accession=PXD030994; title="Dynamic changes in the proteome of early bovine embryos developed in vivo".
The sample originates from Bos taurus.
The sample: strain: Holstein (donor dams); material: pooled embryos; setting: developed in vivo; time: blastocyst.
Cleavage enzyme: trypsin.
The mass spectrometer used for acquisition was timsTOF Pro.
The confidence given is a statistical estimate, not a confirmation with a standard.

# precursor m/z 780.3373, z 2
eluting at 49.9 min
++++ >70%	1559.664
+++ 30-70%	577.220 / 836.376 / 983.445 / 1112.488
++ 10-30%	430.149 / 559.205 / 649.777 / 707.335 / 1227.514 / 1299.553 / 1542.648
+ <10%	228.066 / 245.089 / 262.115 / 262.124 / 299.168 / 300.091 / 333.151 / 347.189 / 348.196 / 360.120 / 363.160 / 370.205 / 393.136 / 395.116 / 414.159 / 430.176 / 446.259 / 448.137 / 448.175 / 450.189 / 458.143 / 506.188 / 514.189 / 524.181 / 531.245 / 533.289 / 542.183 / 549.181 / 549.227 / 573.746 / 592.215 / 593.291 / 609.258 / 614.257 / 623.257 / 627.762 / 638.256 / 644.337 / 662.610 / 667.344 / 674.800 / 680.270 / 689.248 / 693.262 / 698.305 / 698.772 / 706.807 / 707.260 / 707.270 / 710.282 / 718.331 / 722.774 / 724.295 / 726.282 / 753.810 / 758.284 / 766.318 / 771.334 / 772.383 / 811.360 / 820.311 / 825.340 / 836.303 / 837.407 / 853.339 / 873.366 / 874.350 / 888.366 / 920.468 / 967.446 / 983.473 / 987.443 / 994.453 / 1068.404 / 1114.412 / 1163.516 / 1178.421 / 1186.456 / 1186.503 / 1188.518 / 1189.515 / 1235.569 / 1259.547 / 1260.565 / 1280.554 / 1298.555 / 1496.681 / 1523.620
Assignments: 347.189 (y(3)) | 446.259 (y(4)) | 593.291 (y(5)) | 707.335 (y(6)) | 836.376 (y(7)) | 983.445 (y(8)) | 1112.488 (y(9)) | 1227.514 (y(10)) | 614.257 (y(10) 2+) | 1298.555 (y(11)) | 649.777 (y(11) 2+) | 706.807 (y(12) 2+) | 262.115 (b(2)) | 333.151 (b(3)) | 448.175 (b(4)) | 577.220 (b(5)) | 724.295 (b(6)) | 853.339 (b(7)) | 1114.412 (b(9)) | 772.383 (y(7)-CH4SO) | 1163.516 (y(10)-CH4SO) | 1280.554 (y(11)-H2O) | 674.800 (y(12)-CH4SO 2+) | 245.089 (b(2)-NH3) | 430.176 (b(4)-H2O) | 559.205 (b(5)-H2O) | 707.270 (b(6)-NH3) | 836.303 (b(7)-NH3) | 549.227 (a(5)) | 825.340 (a(7)) | 771.334 (precursor-H2O 2+) | 1559.664 (precursor)
Rank 1: FNADEFENM[+15.9949]VAEK
Confidence: 99%
Modified residues: oxidation on M9
Calculated mass: 1558.6610 Da
Mass error: -0.6 ppm
Share of listed intensity explained: 62%
Bonds covered: 10 of 12
Protein's organism: Bos taurus
Neutral mass: 1558.660 Da